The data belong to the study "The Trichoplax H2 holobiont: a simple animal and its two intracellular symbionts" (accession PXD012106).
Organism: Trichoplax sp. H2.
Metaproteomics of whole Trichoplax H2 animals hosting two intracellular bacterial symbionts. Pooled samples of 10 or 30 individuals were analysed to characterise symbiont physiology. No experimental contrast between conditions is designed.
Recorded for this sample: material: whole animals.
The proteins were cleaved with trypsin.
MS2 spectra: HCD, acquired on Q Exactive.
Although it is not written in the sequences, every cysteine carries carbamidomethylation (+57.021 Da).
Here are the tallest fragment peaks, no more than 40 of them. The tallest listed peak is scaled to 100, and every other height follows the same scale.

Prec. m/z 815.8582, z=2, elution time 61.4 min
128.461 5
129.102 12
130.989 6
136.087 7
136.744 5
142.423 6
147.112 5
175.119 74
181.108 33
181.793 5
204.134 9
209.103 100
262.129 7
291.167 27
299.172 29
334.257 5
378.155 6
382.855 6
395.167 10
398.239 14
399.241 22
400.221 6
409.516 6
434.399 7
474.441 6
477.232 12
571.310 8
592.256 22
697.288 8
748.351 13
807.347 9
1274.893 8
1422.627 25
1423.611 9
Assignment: HAADSNTWGVDGESGK
Assignment confidence: 0.99
Modifications: none
Monoisotopic mass: 1629.7019 Da
Mass error: -0.0 ppm
Intensity explained: 55%
Cleavages seen: 9 of 15
From protein: T-complex protein 1 subunit gamma (TRIADDRAFT_50033, B3RS97)
Observed mass: 1629.702 Da
Peak annotations:
128.461 5 ?
129.102 12 y1-H2O
130.989 6 ?
136.087 7 ?
136.744 5 ?
142.423 6 ?
147.112 5 y1
175.119 74 ?
181.108 33 a2
181.793 5 ?
204.134 9 y2
209.103 100 b2
262.129 7 b3-H2O
291.167 27 y3
299.172 29 ?
334.257 5 ?
378.155 6 ?
382.855 6 ?
395.167 10 b4
398.239 14 ?
399.241 22 ?
400.221 6 ?
409.516 6 ?
434.399 7 ?
474.441 6 ?
477.232 12 y5
571.310 8 ?
592.256 22 y6
697.288 8 b7
748.351 13 y8
807.347 9 parent-NH3²⁺
1274.893 8 ?
1422.627 25 y14
1423.611 9 ?